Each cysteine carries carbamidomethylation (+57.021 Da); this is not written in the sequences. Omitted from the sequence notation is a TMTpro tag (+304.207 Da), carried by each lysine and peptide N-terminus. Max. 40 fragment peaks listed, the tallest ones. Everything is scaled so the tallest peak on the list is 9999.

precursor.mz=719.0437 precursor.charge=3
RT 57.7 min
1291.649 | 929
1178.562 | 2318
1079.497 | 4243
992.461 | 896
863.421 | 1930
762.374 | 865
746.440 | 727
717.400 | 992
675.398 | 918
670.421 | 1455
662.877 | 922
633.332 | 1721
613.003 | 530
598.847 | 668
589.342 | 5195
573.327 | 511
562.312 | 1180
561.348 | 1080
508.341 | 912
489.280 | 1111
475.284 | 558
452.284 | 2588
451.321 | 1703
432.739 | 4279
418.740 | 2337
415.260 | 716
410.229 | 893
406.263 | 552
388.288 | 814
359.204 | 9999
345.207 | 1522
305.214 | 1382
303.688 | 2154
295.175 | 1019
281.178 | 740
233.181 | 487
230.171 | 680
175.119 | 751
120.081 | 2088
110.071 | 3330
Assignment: FHQFLVSETESGNISR
Match confidence: secure
Mods: only the fixed ones
Elemental formula: C89[13C]7H148N24[15N]2O30
Precursor mass error: +2.9 ppm
Matched intensity: 70%
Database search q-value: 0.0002
Protein match: RNA cytosine C(5)-methyltransferase NSUN2 (NSUN2, Q08J23)
Protein positions: 145-160
Protein's organism: Homo sapiens
Order not fixed by the main ion series: S11-G12, N13-S15
Peak labels: immonium H = 110.071, immonium F = 120.081, y1 = 175.119, b2++ = 295.175, whole tag = 305.214, b3++ = 359.204, b4++ = 432.739, b1 = 452.284, y4 = 489.280, a2 = 561.348, b7-H2O++ = 573.327, b2 = 589.342, y6 = 633.332, b3 = 717.400, y7 = 762.374, y8 = 863.421, y9 = 992.461, y10 = 1079.497, y11 = 1178.562, y12 = 1291.649

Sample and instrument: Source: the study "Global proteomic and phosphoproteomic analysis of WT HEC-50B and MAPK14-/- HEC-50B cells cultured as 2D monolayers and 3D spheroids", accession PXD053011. Species of origin: Homo sapiens. Sample details: strain: HEC-50B; material: cells; time: 12 days culture; extract: phosphopeptides (Fe-NTA enrichment); mixed conditions: wild type and MAPK14 knockout, 2D monolayer and 3D spheroid; fraction: 3. Protein digestion was performed with trypsin. Acquisition details: instrument Orbitrap Exploris 480, fragmentation HCD.